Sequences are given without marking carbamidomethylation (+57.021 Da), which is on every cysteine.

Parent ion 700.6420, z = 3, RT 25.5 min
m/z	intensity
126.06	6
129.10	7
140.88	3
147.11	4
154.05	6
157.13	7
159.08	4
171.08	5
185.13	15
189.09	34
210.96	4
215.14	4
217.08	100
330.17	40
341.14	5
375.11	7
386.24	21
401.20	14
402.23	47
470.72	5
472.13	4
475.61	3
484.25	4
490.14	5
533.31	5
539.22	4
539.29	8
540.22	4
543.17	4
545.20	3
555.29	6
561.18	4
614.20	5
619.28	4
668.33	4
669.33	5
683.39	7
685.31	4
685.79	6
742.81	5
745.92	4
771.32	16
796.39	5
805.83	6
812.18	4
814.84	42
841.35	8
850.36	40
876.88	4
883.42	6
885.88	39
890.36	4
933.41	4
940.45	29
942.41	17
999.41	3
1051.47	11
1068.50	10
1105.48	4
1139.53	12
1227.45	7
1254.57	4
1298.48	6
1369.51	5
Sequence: SELAASGDDDAQGSQEHPGTK
How sure: 99%
Also possible: nothing close
Error: +0.1 ppm
Explained intensity: 78%
Bonds covered: 17 of 20
Protein match: Uncharacterized protein (AXG93_3903s1030, A0A176VSN3)
Species: Marchantia polymorpha
Residues whose order the peaks leave open: S1-E2, P18-T20
Peak identities: 147.11 = y1 | 402.23 = y4 | 539.29 = y5 | 668.33 = y6 | 796.39 = y7 | 883.42 = y8 | 940.45 = y9 | 470.72 = y9++ | 1068.50 = y10 | 1139.53 = y11 | 1254.57 = y12 | 685.31 = y13++ | 742.81 = y14++ | 771.32 = y15++ | 814.84 = y16++ | 850.36 = y17++ | 885.88 = y18++ | 942.41 = y19++ | 217.08 = b2 | 330.17 = b3 | 401.20 = b4 | 129.10 = y1-H2O | 1051.47 = y10-NH3 | 619.28 = y12-NH3++ | 805.83 = y16-H2O++ | 841.35 = y17-H2O++ | 876.88 = y18-H2O++ | 933.41 = y19-H2O++ | 189.09 = a2 | 157.13 = internal LA-CO | 159.08 = internal AS | 185.13 = internal LA | 375.11 = internal SGDD

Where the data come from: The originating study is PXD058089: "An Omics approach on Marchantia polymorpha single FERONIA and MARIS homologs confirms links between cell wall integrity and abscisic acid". The sample was taken from Marchantia polymorpha. The digestion used trypsin. Fragment spectra were generated by HCD and measured on Q Exactive Plus.